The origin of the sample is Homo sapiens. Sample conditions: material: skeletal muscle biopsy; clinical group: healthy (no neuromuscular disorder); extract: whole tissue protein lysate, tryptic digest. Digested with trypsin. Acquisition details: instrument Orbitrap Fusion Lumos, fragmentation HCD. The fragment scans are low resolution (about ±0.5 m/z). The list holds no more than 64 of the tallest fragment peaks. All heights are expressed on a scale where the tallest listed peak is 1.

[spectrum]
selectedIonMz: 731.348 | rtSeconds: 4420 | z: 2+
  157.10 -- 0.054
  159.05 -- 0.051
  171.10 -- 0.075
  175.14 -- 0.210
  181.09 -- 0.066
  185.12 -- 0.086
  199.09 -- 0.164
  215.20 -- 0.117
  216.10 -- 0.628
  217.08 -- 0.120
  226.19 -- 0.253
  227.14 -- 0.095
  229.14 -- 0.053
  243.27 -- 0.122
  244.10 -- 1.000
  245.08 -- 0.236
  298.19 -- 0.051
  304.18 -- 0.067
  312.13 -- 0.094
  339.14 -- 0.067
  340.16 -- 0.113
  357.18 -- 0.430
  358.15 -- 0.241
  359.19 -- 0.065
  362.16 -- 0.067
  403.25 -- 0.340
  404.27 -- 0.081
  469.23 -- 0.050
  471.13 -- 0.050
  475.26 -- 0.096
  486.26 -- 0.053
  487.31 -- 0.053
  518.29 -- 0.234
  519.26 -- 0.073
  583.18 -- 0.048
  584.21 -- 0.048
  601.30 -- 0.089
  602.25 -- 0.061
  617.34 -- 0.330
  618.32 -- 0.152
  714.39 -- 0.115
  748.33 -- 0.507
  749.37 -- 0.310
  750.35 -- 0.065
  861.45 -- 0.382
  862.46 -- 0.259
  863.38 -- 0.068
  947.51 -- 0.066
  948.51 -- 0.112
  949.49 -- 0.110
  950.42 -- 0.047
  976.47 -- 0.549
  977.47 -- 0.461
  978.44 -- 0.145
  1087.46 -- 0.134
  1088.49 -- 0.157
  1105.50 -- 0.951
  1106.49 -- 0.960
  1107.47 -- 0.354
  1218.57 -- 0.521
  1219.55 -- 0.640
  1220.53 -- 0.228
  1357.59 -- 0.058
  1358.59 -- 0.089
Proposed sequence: NEIEDLMVDVER, probability 99%
Mods: none; Share of listed intensity explained: 60%; Order not fixed by the main ion series: N1-E2
Ions assigned:
157.10 → y1-H2O
175.14 → y1
216.10 → a2
226.19 → b2-H2O
244.10 → b2
304.18 → y2
339.14 → b3-H2O
340.16 → b3-NH3
357.18 → b3
403.25 → y3
404.27 → y3 iso1
469.23 → b4-NH3
486.26 → b4
518.29 → y4
519.26 → y4 iso1
583.18 → b5-H2O
584.21 → b5-NH3
601.30 → b5
617.34 → y5
618.32 → y5 iso1
714.39 → b6
748.33 → y6
749.37 → y6 iso1
861.45 → y7
862.46 → y7 iso1
976.47 → y8
1087.46 → y9-H2O
1088.49 → y9-NH3
1105.50 → y9
1218.57 → y10